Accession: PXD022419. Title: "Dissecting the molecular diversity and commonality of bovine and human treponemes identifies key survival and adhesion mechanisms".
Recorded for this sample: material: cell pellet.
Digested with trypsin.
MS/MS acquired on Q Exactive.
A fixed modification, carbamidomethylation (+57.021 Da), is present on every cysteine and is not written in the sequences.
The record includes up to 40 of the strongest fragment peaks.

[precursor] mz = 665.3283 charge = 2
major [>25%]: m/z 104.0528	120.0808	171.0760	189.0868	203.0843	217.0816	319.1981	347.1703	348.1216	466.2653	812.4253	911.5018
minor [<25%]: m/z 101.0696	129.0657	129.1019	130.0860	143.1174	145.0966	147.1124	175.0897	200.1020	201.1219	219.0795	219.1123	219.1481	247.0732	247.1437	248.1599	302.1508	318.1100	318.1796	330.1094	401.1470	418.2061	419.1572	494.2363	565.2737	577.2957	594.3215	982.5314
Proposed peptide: TDMAVFAQFATK, probability 99%
Modifications: none; Error: -1.1 ppm; Bonds covered: 9 of 11; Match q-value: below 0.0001; Protein match: Major surface protein (HMPREF9195_00983, A0AA87NTL4); Location: 372-383; Order not shown by the fragments: T1-D2, F6-A7
Ions assigned:
147.1124 → y1 +K
248.1599 → y2 +T
319.1981 → y3 +A
466.2653 → y4 +F
594.3215 → y5 +Q
812.4253 → y7 +FA
911.5018 → y8 +V
982.5314 → y9 +A
217.0816 → b2 +TD
348.1216 → b3 +M
419.1572 → b4 +A
129.1019 → y1-H2O
130.0860 → y1-NH3
577.2957 → y5-NH3
330.1094 → b3-H2O
401.1470 → b4-H2O
189.0868 → a2
175.0897 → int(MA-CO)
200.1020 → int(AQ)
203.0843 → int(MA)
219.0795 → int(DM-CO)
219.1123 → int(FA)
219.1481 → int(VF-CO)
247.0732 → int(DM)
247.1437 → int(VF)
302.1508 → int(MAV)
318.1100 → int(DMA)
318.1796 → int(AVF)
347.1703 → int(FAQ)
418.2061 → int(AQFA)
494.2363 → int(FAQF)
101.0696 → imm. Q
104.0528 → imm. M
120.0808 → imm. F